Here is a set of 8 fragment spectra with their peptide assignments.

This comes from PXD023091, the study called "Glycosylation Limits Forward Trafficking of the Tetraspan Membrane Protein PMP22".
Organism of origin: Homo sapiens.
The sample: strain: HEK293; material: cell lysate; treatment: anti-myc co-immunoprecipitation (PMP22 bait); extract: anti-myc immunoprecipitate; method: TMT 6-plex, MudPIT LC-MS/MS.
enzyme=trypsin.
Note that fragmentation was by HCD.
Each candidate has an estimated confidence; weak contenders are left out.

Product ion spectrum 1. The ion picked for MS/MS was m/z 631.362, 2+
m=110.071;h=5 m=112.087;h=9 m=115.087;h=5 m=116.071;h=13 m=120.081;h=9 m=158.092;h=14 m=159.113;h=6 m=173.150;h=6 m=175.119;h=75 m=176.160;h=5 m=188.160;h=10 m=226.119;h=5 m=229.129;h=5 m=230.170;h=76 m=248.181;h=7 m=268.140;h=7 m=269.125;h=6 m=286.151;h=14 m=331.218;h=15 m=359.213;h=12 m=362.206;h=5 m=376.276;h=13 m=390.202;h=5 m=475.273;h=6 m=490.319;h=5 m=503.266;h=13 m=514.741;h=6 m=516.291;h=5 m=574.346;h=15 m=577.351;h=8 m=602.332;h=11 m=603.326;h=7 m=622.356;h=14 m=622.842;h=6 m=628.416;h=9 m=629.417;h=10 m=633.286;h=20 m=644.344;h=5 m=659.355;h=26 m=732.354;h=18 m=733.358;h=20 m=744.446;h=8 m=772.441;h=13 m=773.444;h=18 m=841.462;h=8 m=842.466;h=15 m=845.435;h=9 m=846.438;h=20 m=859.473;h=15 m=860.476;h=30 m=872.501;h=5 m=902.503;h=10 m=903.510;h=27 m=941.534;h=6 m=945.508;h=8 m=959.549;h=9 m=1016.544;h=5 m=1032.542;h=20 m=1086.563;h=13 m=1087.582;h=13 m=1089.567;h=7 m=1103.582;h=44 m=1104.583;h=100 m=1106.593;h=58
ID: [TMT6plex]-EGSVGLSVQR as its M+1 isotope (98%)
Mods: a TMT 6/10/11-plex tag on the N-terminus
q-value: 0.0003
Precursor neutral mass: 1260.709 Da (M+1 peak)
Order not shown by the fragments: G2-S3, V8-Q9
Assigned peaks:
175.119  y1+
902.503  y9+
359.213  b1+
503.266  b3+
602.332  b4+
659.355  b5+
772.441  b6+
859.473  b7+
158.092  y1-NH3+
286.151  y2-NH3+
841.462  b7-H2O+
331.218  a1+
475.273  a3+
744.446  a6+
112.087  imm. R-NH3
230.170  cleaved tag
773.444  b6+ isotope
842.466  b7-H2O+ isotope
860.476  b7+ isotope
903.510  y9+ isotope

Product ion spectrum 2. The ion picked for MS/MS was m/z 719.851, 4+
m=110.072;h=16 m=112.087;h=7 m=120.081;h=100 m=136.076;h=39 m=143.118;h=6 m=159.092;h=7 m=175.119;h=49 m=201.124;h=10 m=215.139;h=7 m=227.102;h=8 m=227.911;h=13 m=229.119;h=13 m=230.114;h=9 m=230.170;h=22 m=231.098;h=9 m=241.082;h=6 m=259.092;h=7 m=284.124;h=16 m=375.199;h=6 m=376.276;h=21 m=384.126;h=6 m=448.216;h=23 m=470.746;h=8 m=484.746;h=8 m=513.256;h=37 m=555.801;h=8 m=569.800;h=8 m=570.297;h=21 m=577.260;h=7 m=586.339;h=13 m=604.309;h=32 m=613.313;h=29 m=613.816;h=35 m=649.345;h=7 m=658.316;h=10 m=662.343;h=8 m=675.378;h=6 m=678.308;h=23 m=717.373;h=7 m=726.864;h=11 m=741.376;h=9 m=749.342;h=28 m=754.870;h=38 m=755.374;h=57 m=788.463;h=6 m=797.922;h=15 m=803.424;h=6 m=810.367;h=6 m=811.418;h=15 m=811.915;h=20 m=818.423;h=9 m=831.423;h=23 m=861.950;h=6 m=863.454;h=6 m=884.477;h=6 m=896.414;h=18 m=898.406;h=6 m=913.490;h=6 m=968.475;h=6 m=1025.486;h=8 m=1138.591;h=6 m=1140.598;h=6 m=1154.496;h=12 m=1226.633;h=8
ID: [TMT6plex]-QLC[Carbamidomethyl]AEHGISPEGIVEEFATEGTDR as its M+2 isotope (99%)
Mods: a TMT 6/10/11-plex tag on the N-terminus and carbamidomethylation on C3
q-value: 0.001
Precursor neutral mass: 2875.375 Da (M+2 peak)
Order not shown by the fragments: Q1-E5, P10-G12, G21-D23
Assigned peaks:
175.119  y1+
448.216  y4+
577.260  y5+
678.308  y6+
749.342  y7+
896.414  y8+
1154.496  y10+
831.423  b5+
968.475  b6+
484.746  b6++
513.256  b7++
1138.591  b8+
569.800  b8++
613.313  b9++
754.870  b12++
811.418  b13++
604.309  b9-H2O++
803.424  a5+
201.124  int. IS
227.102  int. PE
229.119  int. VE
231.098  int. TE
241.082  int. EE-H2O
259.092  int. EE
284.124  int. PEG
110.072  imm. H
112.087  imm. R-NH3
120.081  imm. F
230.170  cleaved tag
570.297  b8++ isotope
613.816  b9++ isotope
755.374  b12++ isotope
811.915  b13++ isotope

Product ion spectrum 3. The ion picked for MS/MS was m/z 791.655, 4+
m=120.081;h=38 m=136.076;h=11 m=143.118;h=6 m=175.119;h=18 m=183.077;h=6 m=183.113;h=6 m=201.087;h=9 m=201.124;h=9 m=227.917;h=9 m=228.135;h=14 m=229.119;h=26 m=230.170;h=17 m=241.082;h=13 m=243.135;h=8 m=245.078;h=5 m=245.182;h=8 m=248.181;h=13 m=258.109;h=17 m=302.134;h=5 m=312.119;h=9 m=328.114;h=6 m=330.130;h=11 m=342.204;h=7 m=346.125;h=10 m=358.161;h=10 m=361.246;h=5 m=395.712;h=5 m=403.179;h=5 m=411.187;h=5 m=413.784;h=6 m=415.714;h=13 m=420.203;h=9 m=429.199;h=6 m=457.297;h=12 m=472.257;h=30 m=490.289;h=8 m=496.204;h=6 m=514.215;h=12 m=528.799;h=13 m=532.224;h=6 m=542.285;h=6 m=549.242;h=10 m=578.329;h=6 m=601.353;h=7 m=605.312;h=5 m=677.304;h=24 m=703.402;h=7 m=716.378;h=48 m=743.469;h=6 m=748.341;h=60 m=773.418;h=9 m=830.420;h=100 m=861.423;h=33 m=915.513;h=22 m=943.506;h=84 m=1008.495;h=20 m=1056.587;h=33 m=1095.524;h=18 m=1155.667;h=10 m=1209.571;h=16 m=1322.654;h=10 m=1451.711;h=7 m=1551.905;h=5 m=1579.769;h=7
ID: [TMT6plex]-LNSGDNLIVEEAVQELNSFLAQENMR as its M+1 isotope (99%)
Mods: a TMT 6/10/11-plex tag on the N-terminus
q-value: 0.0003
Precursor neutral mass: 3162.591 Da (M+1 peak)
Order not shown by the fragments: L1-N2, S3-G4, E10-E15, N24-M25
Assigned peaks:
175.119  y1+
420.203  y3+
549.242  y4+
677.304  y5+
748.341  y6+
861.423  y7+
1008.495  y8+
1095.524  y9+
1209.571  y10+
1322.654  y11+
457.297  b2+
601.353  b4+
716.378  b5+
830.420  b6+
943.506  b7+
1056.587  b8+
1155.667  b9+
403.179  y3-NH3+
532.224  y4-NH3+
915.513  a7+
183.077  int. EA-H2O
201.087  int. EA
201.124  int. VE-CO
228.135  int. NL
229.119  int. VE
243.135  int. EL
258.109  int. QE
312.119  int. EEA-H2O
330.130  int. EEA
342.204  int. IVE
358.161  int. VEE
429.199  int. VEEA
120.081  imm. F
230.170  cleaved tag

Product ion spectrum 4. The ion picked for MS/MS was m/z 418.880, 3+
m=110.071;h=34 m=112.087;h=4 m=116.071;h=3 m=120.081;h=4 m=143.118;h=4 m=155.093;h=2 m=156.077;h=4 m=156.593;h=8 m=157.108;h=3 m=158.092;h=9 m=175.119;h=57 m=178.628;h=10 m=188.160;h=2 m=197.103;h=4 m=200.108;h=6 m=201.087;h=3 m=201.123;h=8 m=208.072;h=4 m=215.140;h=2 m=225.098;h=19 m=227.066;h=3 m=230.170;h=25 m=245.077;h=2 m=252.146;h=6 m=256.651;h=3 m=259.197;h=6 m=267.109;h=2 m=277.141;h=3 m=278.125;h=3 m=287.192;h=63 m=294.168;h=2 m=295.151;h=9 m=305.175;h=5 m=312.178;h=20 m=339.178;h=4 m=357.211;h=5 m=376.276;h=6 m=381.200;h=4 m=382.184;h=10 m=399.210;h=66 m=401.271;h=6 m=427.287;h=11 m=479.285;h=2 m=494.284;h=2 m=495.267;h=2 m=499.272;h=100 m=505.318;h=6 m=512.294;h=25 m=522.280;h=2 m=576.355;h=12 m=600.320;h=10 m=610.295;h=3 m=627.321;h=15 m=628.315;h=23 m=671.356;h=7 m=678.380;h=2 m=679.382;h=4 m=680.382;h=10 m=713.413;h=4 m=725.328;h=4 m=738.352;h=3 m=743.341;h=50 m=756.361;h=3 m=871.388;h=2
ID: [TMT6plex]-GPDEDLSHR (99%)
Mods: a TMT 6/10/11-plex tag on the N-terminus
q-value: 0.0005
Precursor neutral mass: 1253.618 Da
Termini: one end was not made by the enzyme
Order not shown by the fragments: none
Assigned peaks:
175.119  y1+
312.178  y2+
156.593  y2++
399.210  y3+
200.108  y3++
512.294  y4+
256.651  y4++
627.321  y5+
756.361  y6+
871.388  y7+
287.192  b1+
499.272  b3+
628.315  b4+
743.341  b5+
157.108  y1-H2O+
158.092  y1-NH3+
294.168  y2-H2O+
295.151  y2-NH3+
381.200  y3-H2O+
382.184  y3-NH3+
494.284  y4-H2O+
495.267  y4-NH3+
738.352  y6-H2O+
725.328  b5-H2O+
259.197  a1+
600.320  a4+
197.103  int. SH-CO
201.123  int. LS
225.098  int. SH
227.066  int. DE-H2O
245.077  int. DE
110.071  imm. H
112.087  imm. R-NH3
230.170  cleaved tag

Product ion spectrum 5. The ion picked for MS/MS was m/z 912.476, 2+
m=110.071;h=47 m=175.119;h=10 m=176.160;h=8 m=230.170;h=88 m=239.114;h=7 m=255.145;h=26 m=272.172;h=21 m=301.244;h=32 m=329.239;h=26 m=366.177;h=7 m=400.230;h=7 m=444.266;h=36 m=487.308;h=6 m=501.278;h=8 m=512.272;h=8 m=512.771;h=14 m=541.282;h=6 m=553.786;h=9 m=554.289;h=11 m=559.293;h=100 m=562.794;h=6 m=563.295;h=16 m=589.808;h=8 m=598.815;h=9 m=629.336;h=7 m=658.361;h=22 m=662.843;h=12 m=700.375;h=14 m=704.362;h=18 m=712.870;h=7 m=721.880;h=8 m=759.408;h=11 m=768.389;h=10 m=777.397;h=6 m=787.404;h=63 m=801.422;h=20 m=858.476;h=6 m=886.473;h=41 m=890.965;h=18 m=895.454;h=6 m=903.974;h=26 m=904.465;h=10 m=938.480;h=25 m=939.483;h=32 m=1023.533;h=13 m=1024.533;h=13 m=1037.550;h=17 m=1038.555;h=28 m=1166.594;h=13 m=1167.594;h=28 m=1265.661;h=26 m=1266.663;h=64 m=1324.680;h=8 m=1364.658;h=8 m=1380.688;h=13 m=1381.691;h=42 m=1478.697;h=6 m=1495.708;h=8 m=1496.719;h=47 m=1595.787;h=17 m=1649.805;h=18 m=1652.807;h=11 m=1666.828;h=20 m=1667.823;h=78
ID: [TMT6plex]-VDDVEVHTAQTQPR (99%)
Mods: a TMT 6/10/11-plex tag on the N-terminus
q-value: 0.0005
Precursor neutral mass: 1822.937 Da
Termini: one end was not made by the enzyme
Order not shown by the fragments: none
Assigned peaks:
175.119  y1+
272.172  y2+
400.230  y3+
501.278  y4+
629.336  y5+
700.375  y6+
801.422  y7+
938.480  y8+
1037.550  y9+
1166.594  y10+
1265.661  y11+
1380.688  y12+
1495.708  y13+
329.239  b1+
444.266  b2+
559.293  b3+
658.361  b4+
787.404  b5+
886.473  b6+
1023.533  b7+
512.272  b7++
562.794  b8++
712.870  b11++
255.145  y2-NH3+
1478.697  y13-NH3+
541.282  b3-H2O+
553.786  b8-H2O++
301.244  a1+
759.408  a5+
858.476  a6+
239.114  int. HT
366.177  int. EVH
110.071  imm. H
230.170  cleaved tag
554.289  b8-H2O++ isotope
1024.533  b7+ isotope

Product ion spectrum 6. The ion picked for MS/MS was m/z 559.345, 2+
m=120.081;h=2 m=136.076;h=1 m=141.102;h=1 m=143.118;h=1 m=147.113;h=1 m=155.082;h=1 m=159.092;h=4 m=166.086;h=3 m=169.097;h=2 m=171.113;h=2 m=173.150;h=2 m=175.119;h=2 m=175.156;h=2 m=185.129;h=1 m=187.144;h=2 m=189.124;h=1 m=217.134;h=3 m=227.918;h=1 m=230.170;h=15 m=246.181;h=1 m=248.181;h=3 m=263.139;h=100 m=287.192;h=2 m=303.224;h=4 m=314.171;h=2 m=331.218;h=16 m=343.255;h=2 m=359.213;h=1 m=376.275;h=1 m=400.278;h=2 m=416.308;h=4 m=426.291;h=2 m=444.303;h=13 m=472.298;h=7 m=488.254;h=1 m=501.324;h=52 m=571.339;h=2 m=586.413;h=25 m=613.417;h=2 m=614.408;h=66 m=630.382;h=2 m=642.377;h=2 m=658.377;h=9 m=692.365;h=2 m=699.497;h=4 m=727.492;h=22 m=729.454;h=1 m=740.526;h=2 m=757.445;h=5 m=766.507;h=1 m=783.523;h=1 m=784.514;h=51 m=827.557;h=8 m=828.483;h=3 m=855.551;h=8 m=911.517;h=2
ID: [TMT6plex]-TIGIIGAPF (99%)
Mods: a TMT 6/10/11-plex tag on the N-terminus
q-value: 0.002
Precursor neutral mass: 1116.675 Da
Termini: one end was not made by the enzyme
Order not shown by the fragments: none
Assigned peaks:
166.086  y1+
263.139  y2+
331.218  b1+
444.303  b2+
501.324  b3+
614.408  b4+
727.492  b5+
784.514  b6+
855.551  b7+
426.291  b2-H2O+
766.507  b6-H2O+
303.224  a1+
416.308  a2+
586.413  a4+
699.497  a5+
827.557  a7+
141.102  int. AP-CO
143.118  int. IG-CO
169.097  int. AP
171.113  int. IG
120.081  imm. F
230.170  cleaved tag

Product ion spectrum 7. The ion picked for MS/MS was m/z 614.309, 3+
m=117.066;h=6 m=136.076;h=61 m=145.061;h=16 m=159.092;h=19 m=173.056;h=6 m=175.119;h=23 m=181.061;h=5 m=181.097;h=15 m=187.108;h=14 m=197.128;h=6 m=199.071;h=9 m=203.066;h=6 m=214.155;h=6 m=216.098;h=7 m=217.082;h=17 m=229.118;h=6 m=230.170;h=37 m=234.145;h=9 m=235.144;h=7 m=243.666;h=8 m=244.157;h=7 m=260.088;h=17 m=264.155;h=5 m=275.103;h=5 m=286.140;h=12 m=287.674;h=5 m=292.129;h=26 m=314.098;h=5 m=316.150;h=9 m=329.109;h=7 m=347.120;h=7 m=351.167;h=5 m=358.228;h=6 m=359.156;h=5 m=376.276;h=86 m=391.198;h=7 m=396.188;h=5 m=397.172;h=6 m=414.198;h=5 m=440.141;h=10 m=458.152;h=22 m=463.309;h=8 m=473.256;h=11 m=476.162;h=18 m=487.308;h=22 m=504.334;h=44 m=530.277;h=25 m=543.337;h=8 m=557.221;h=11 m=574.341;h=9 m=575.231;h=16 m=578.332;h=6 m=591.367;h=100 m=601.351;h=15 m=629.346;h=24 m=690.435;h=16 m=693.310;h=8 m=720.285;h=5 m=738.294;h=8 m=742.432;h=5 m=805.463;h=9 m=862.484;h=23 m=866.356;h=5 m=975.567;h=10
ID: SGDSEVYQLGDVSQK[TMT6plex] (99%)
Mods: a TMT 6/10/11-plex tag on K15
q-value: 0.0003
Precursor neutral mass: 1839.905 Da
Order not shown by the fragments: S1-G2
Assigned peaks:
376.276  y1+
504.334  y2+
591.367  y3+
690.435  y4+
805.463  y5+
862.484  y6+
975.567  y7+
145.061  b2+
260.088  b3+
347.120  b4+
476.162  b5+
575.231  b6+
738.294  b7+
866.356  b8+
487.308  y2-NH3+
244.157  y2-NH3++
574.341  y3-NH3+
287.674  y3-NH3++
329.109  b4-H2O+
458.152  b5-H2O+
557.221  b6-H2O+
720.285  b7-H2O+
117.066  a2+
173.056  int. GD
187.108  int. VS
199.071  int. SE-H2O
203.066  int. DS
216.098  int. SQ
217.082  int. SE
229.118  int. EV
286.140  int. LGD
292.129  int. YQ
316.150  int. SEV
359.156  int. GDVS
391.198  int. VYQ
414.198  int. QLGD
136.076  imm. Y
230.170  cleaved tag

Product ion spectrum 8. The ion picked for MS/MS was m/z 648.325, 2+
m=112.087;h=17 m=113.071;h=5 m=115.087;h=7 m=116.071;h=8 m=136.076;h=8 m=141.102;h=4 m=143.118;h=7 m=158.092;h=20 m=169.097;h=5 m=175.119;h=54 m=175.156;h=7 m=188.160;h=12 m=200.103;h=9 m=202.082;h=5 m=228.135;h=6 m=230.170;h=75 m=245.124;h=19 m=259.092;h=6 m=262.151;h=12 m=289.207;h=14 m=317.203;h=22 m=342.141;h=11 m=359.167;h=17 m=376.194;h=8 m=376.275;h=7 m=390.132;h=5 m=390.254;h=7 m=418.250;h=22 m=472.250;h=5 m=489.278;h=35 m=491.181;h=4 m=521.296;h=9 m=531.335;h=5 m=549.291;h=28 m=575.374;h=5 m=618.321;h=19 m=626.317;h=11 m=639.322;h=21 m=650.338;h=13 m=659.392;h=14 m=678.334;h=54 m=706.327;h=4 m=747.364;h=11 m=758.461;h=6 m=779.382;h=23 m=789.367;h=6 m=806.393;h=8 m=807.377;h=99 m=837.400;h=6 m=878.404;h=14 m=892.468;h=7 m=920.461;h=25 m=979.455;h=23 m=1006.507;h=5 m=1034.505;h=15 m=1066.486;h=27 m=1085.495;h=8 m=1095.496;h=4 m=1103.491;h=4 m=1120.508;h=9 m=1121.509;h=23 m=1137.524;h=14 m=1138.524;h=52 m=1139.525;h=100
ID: [TMT6plex]-STMQ[Deamidated]ELNSR (99%)
Mods: a TMT 6/10/11-plex tag on the N-terminus and deamidation on Q4
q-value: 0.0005
Precursor neutral mass: 1294.635 Da
Order not shown by the fragments: none
Assigned peaks:
175.119  y1+
262.151  y2+
376.194  y3+
489.278  y4+
618.321  y5+
747.364  y6+
878.404  y7+
979.455  y8+
317.203  b1+
418.250  b2+
549.291  b3+
678.334  b4+
807.377  b5+
920.461  b6+
1034.505  b7+
158.092  y1-NH3+
245.124  y2-NH3+
359.167  y3-NH3+
472.250  y4-NH3+
789.367  b5-H2O+
289.207  a1+
390.254  a2+
521.296  a3+
650.338  a4+
779.382  a5+
892.468  a6+
1006.507  a7+
639.322  parent-H2O++
202.082  int. NS
228.135  int. LN
259.092  int. Q[Deamidated]E
390.132  int. MQ[Deamidated]E
491.181  int. TMQ[Deamidated]E
112.087  imm. R-NH3
230.170  cleaved tag